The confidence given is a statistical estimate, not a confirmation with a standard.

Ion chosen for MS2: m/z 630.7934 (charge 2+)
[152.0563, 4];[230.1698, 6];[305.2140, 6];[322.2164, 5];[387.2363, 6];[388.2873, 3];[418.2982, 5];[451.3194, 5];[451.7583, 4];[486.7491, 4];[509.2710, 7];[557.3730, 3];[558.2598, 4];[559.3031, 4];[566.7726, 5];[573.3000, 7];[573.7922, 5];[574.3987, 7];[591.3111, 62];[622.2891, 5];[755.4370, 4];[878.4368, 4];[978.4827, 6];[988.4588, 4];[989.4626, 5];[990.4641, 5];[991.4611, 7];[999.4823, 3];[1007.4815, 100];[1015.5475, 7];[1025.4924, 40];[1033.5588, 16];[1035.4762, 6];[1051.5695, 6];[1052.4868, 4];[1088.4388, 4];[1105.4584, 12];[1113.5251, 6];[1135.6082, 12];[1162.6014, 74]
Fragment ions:
ion	m/z
b1 +[TMTpro]-L	418.2982
b2 +R	574.3987
b5 +S[Phospho]EE	999.4823
b6 +N	1113.5251
b2-NH3	557.3730
b6-H3PO4	1015.5475
prec-NH3 2+	622.2891
cleaved tag	305.2140
Candidates, best first:
- [TMTpro]-LRS[Phospho]EENE, 90%
Modifications: a TMTpro tag on the N-terminus and phosphorylation on S3; Elemental formula: C42[13C]7H83N12[15N]2O22P; Mass error: +0.2 ppm; Protein: Large ribosomal subunit protein eL32 (Rpl32, P62911); Neutral mass: 1259.572 Da; Residues whose order the peaks leave open: S3-E5

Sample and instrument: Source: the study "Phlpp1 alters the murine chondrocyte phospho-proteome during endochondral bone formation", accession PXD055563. Source species: Mus musculus. Sample conditions: material: chondrocytes; extract: phosphopeptide enriched (Fe-NTA); fraction: 05. Protease: trypsin. The mass spectrometer was Orbitrap Fusion Lumos.